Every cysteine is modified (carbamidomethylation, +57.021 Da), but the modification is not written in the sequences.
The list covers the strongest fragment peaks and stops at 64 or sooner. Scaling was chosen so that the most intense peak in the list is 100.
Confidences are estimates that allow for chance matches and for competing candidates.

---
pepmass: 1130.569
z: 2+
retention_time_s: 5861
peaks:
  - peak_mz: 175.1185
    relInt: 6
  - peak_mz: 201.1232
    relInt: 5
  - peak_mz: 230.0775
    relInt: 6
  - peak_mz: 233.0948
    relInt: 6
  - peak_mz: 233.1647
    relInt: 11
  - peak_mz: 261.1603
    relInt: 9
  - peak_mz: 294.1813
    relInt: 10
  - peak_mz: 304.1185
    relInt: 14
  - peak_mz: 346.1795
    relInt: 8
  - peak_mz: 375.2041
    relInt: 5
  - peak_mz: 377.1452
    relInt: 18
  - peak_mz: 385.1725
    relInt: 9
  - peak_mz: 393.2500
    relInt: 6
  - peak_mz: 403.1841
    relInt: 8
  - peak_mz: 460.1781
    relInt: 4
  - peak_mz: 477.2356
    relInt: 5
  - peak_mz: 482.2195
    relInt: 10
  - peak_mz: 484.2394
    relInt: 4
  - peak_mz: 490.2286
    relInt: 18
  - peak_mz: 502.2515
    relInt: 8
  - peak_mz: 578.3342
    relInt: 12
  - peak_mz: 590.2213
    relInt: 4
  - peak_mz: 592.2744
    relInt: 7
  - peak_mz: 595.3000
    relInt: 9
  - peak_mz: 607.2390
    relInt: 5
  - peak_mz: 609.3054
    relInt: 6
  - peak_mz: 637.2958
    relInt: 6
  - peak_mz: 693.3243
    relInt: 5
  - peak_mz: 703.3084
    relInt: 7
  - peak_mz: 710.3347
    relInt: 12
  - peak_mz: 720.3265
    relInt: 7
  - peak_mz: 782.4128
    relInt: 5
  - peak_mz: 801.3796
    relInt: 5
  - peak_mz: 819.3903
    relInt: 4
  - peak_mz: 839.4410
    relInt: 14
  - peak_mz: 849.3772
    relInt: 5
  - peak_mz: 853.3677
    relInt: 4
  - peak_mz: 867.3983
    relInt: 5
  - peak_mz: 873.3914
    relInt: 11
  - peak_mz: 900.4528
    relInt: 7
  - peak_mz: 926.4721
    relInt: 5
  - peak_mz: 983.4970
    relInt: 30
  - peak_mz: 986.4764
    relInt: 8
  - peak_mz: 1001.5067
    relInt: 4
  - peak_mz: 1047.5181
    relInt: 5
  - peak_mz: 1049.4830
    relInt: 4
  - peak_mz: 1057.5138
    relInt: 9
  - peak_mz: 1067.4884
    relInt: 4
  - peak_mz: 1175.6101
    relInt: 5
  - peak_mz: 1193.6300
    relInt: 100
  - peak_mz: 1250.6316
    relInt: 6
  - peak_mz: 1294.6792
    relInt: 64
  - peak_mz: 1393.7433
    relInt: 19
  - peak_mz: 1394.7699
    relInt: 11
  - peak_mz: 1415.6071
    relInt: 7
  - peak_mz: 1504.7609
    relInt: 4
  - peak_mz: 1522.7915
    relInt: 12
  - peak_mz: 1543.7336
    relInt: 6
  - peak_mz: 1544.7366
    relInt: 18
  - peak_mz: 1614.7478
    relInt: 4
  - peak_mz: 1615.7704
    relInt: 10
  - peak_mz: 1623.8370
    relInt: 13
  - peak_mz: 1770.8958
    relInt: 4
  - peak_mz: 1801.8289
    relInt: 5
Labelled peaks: 201.12 (internal-VT) | 230.08 (internal-ND) | 233.16 (a2) | 261.16 (b2) | 294.18 (y2) | 375.20 (b3) | 377.15 (internal-FND) | 393.25 (y3) | 477.24 (internal-FTEV) | 490.23 (b4) | 578.33 (y5) | 609.31 (a5) | 637.30 (b5) | 720.33 (b6-H2O) | 782.41 (y7) | 839.44 (y8) | 849.38 (b7-H2O) | 867.40 (b7) | 926.47 (y9) | 983.50 (y10) | 1049.48 (b9-H2O) | 1175.61 (y12-H2O) | 1193.63 (y12) | 1294.68 (y13) | 1393.74 (y14) | 1504.76 (y15-H2O) | 1522.79 (y15) | 1623.84 (y16) | 1770.90 (y17)
Call: LFNDFTEVTPIGSGGFGQVFK
Chance of being right: 99%
Mods: none; Intensity explained: 62%; Bonds covered: 15 of 20; Measured neutral mass: 2259.123 Da

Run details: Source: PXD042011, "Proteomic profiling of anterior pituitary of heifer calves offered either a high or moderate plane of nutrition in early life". organism=Bos taurus. Sample conditions: material: anterior pituitary; time: 21 weeks of age. Digestion protease: trypsin. MS2 spectra: HCD, acquired on Q Exactive HF.